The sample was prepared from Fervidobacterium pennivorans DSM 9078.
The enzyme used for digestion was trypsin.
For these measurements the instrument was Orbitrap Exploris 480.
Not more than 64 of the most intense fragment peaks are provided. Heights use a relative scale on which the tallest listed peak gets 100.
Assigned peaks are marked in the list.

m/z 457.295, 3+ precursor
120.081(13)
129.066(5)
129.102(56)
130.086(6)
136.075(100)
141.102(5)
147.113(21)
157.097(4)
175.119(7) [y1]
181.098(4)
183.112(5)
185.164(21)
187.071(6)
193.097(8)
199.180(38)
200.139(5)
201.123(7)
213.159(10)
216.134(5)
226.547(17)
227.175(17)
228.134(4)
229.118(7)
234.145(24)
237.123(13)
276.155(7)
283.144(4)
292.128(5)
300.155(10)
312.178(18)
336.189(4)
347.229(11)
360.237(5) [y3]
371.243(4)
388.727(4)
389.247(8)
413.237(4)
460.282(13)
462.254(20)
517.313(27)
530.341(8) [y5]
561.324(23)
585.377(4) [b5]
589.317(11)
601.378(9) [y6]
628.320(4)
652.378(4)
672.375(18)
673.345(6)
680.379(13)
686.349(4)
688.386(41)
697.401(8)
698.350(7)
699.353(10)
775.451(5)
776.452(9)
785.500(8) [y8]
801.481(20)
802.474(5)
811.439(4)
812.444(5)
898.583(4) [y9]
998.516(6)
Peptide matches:
#1 MKVLILAAGLGKR [0.90]
Elemental formula: C62H116N18O14S
Calculated monoisotopic mass: 1368.8639 Da
Share of listed intensity explained: 6%
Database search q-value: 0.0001
Protein's organism: Fervidobacterium pennivorans
Stretches of unproven order: M1-L4, L6-A7, G9-L10, G11-K12